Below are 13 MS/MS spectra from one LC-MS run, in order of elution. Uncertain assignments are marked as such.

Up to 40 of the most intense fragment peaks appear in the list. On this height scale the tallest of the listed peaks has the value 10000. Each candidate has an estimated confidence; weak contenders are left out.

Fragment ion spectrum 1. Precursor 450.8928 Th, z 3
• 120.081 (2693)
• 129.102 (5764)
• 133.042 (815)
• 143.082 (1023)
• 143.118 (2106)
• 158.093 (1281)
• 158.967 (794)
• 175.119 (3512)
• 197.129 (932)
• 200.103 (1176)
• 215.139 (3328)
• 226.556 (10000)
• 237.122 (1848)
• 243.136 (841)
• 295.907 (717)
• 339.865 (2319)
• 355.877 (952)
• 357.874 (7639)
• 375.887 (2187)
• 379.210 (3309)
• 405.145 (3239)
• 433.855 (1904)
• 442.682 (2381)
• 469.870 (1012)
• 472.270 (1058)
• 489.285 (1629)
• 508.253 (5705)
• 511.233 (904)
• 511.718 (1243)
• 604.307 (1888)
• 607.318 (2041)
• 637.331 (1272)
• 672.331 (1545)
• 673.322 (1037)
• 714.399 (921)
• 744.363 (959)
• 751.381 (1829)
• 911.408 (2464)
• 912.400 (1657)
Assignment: AVKNDSEVEGFR (90%)
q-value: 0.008
Labelled peaks: [(120.08, "Imm-F"), (143.12, "a2"), (158.09, "y1-NH3"), (175.12, "y1"), (379.21, "y3"), (508.25, "y4"), (607.32, "y5")]

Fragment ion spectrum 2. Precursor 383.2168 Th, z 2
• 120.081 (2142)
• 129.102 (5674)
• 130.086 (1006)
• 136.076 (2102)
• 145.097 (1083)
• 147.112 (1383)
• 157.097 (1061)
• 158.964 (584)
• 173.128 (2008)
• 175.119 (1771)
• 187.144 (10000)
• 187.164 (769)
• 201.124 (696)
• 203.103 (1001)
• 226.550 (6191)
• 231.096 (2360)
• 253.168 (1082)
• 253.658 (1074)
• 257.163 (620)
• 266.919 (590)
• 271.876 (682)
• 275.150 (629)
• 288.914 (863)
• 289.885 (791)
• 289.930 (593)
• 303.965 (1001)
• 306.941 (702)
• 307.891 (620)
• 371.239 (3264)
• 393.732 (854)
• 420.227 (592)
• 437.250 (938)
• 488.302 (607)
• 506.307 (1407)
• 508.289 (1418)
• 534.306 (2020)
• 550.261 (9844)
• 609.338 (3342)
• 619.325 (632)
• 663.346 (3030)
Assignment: GVTAYVR (75%)
Labelled peaks: [(129.10, "a2"), (136.08, "Imm-Y"), (157.10, "b2"), (175.12, "y1"), (257.16, "y2-NH3"), (420.23, "y3-NH3"), (437.25, "y3"), (508.29, "y4"), (609.34, "y5")]

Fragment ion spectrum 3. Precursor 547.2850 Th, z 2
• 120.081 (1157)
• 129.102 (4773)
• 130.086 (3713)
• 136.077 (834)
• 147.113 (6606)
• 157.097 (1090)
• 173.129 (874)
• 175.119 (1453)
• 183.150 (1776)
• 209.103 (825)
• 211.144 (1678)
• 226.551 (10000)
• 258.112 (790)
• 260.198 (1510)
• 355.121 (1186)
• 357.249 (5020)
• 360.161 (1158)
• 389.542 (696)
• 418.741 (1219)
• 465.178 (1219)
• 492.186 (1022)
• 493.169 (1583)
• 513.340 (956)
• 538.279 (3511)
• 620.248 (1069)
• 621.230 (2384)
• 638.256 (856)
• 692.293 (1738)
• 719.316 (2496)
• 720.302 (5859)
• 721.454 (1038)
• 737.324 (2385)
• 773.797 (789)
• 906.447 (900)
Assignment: no peptide assigned

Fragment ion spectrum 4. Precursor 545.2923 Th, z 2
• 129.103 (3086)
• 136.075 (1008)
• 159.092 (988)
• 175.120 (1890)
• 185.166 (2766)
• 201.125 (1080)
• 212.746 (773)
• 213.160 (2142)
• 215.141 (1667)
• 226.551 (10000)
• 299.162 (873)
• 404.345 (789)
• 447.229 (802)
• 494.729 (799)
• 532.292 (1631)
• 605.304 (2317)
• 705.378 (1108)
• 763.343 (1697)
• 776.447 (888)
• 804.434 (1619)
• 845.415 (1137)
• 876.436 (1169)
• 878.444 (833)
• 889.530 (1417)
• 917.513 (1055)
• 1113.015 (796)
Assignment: unassigned

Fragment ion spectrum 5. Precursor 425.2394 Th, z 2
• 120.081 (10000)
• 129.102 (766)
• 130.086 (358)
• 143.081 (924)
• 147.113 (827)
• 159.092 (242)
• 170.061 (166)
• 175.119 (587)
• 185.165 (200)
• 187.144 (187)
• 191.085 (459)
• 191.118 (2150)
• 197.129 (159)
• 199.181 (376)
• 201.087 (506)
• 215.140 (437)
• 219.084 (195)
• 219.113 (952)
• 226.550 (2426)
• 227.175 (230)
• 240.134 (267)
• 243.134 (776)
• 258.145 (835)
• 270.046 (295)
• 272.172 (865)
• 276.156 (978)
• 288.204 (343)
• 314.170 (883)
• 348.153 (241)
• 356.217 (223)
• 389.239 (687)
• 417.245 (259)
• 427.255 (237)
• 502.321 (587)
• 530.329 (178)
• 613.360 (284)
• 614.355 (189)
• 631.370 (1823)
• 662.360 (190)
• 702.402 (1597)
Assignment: FAELIEK (95%)
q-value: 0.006
Labelled peaks: [(120.08, "Imm-F"), (129.10, "y1-H2O"), (130.09, "y1-NH3"), (147.11, "y1"), (191.12, "a2"), (199.18, "int LI-CO"), (201.09, "int AE"), (215.14, "int EL-CO"), (219.11, "b2"), (227.18, "int LI"), (243.13, "int EL"), (258.15, "y2-H2O"), (276.16, "y2"), (314.17, "int AEL"), (348.15, "b3"), (356.22, "int ELI"), (389.24, "y3"), (427.26, "int AELI"), (502.32, "y4"), (613.36, "y5-H2O"), (631.37, "y5"), (702.40, "y6")]

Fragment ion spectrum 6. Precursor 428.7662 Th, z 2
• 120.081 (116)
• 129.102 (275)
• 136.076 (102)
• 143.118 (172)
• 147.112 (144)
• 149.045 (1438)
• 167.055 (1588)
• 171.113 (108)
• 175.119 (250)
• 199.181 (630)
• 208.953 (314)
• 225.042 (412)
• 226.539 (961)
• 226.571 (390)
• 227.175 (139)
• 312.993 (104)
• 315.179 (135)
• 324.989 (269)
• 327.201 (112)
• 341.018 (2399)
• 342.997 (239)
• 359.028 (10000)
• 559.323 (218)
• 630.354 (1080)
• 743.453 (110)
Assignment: LIAGVLDR (65%); or LLNLQQK (10%)
Labelled peaks (first sequence): [(175.12, "y1"), (199.18, "a2"), (227.18, "b2"), (559.32, "y5"), (630.35, "y6"), (743.45, "y7")]

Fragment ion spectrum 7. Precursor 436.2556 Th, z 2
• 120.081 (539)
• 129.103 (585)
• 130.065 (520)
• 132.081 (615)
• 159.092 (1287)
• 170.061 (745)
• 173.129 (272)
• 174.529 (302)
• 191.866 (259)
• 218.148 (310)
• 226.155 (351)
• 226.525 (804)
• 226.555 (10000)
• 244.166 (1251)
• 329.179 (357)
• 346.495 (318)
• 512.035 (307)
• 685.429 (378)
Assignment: WSIQLPK (55%)
Labelled peaks: [(129.10, "y1-H2O"), (159.09, "Imm-W"), (226.16, "y2-H2O"), (244.17, "y2"), (685.43, "y6")]

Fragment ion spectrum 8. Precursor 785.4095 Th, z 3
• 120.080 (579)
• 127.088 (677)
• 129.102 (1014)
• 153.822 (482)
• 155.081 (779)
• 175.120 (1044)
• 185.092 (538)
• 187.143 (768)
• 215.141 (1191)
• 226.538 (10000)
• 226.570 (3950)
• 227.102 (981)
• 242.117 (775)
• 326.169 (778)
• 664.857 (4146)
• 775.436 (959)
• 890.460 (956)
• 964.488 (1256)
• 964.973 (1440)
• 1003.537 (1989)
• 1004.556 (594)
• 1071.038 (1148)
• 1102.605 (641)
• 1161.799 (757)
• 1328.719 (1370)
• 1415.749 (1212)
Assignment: TIIVWTLTRDEDQYGYPKR (60%)
Labelled peaks: [(175.12, "y1"), (187.14, "a2"), (215.14, "b2"), (664.86, "b11++"), (964.49, "y15++"), (1328.72, "b11")]

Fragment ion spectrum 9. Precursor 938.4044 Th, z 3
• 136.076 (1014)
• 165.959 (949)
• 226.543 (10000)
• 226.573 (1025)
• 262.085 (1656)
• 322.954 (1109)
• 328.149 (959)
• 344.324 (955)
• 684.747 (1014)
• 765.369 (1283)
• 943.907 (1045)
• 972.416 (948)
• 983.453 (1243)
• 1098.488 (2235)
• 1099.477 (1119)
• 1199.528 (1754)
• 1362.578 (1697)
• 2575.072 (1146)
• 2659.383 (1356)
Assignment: NM[+15.9949]QNDGVNDKATFYTDSMQSPFMR (90%)
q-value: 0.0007
Labelled peaks: [(136.08, "Imm-Y"), (262.09, "b2"), (765.37, "y6"), (983.45, "y8"), (1098.49, "y9"), (1199.53, "y10"), (1362.58, "y11")]

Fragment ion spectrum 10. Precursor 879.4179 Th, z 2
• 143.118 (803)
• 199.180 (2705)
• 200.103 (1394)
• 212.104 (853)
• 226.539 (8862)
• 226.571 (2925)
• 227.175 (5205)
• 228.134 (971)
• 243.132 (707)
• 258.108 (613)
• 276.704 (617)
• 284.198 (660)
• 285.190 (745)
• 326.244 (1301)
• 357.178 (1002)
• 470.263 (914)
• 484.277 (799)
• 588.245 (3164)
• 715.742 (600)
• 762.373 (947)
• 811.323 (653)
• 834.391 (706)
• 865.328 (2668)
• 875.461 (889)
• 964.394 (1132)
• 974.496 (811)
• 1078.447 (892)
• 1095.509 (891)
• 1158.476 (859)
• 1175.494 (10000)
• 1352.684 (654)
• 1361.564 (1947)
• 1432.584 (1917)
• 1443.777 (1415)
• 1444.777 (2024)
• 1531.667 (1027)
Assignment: no reliable match

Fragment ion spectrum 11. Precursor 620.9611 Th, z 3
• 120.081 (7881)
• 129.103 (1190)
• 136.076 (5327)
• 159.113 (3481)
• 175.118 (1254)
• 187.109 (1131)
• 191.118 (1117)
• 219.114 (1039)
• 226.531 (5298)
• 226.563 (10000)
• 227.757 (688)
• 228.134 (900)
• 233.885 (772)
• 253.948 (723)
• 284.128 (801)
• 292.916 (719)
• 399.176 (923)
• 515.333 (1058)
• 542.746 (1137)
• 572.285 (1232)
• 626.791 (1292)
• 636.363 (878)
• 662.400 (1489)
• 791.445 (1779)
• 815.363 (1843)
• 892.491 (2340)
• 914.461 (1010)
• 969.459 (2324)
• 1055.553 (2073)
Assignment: FSFLNPADPYHAYYR (90%)
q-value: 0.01
Labelled peaks: [(120.08, "Imm-F"), (136.08, "Imm-Y"), (175.12, "y1"), (542.75, "y8++"), (572.29, "y4"), (626.79, "y10++"), (969.46, "y7")]
Probably co-isolated: SVYTEFGLIGR (2+, m/z 621.33): b2 187.11, y5 515.33, y6 662.40, y7 791.45, y8 892.49, y9 1055.55

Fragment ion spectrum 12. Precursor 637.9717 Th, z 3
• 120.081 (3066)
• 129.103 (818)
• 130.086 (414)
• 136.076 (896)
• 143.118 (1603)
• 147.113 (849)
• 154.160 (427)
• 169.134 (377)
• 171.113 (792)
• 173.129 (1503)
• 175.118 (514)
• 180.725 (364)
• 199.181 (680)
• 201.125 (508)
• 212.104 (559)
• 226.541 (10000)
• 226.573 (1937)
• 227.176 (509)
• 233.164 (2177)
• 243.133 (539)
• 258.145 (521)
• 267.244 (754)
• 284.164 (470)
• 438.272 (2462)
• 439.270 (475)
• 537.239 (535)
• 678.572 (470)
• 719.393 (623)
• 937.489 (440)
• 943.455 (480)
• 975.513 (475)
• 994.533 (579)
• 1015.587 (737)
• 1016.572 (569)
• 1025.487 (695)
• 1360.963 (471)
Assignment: GISLQDC[+57.0215]LDEFTKEEK (80%)
Labelled peaks: [(120.08, "Imm-F"), (129.10, "y1-H2O"), (130.09, "y1-NH3"), (143.12, "a2"), (147.11, "y1"), (171.11, "b2"), (258.15, "b3"), (1025.49, "y8")]

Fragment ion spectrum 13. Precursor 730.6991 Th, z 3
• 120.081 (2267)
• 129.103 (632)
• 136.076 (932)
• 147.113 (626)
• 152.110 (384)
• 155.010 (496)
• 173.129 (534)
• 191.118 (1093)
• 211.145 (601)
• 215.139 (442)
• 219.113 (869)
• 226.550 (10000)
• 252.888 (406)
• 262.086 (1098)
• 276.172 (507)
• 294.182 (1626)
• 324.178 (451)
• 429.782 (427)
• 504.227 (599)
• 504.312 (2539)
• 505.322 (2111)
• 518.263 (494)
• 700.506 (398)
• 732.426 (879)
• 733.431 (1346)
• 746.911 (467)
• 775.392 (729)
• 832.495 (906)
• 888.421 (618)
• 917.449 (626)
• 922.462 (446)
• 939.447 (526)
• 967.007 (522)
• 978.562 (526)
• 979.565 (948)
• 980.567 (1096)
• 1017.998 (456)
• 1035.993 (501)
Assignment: unidentified

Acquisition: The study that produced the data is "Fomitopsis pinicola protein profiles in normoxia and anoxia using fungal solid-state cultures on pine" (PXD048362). The sample was prepared from Fomitopsis pinicola. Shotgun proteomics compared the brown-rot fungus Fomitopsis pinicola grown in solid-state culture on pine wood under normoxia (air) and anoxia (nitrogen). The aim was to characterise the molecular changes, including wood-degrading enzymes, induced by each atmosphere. The digest was prepared with trypsin. For these measurements the instrument was Orbitrap Exploris 480.